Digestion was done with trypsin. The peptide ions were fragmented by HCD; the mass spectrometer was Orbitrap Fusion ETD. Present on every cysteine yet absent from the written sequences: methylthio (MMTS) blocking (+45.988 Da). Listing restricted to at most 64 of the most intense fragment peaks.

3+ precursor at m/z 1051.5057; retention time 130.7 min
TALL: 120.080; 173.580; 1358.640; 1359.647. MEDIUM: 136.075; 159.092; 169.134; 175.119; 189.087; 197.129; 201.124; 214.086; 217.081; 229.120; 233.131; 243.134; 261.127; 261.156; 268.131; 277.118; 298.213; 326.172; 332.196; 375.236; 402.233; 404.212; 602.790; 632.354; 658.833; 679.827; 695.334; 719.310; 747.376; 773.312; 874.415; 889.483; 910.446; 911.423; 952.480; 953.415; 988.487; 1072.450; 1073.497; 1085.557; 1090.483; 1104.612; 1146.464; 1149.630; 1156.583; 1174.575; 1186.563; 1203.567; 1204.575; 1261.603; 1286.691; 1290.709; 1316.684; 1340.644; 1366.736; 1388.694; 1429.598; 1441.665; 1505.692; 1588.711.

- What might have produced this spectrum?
  SELSGNMEELILALFM(+15.99)PSTYYDAWSLR, 0.99

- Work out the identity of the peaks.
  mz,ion
1359.647,y23-H2O^2+
1358.640,y11
120.080,imm F
632.354,y5
910.446,y7
1073.497,y8
217.081,b2
1174.575,y9
1090.483,b10
136.075,imm Y
1204.575,b11 isotope
1203.567,b11
747.376,y6
375.236,y3
201.124,int LS
1261.603,y10
679.827,y11^2+
243.134,int EL
175.119,y1
189.087,a2
298.213,int ILA
1505.692,y12
1072.450,b10-H2O
874.415,y14-H2O^2+
332.196,int ALF
159.092,imm W
1340.644,y11-H2O
719.310,b7

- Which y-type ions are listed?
  y1, y3, y5, y6, y7, y8, y9, y10, y11 and y12.

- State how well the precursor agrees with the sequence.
  The error is +2.2 ppm, given a calculated m/z of 1051.5034.

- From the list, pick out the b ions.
  b2, b7, b10 and b11.

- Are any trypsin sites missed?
  The peptide contains none.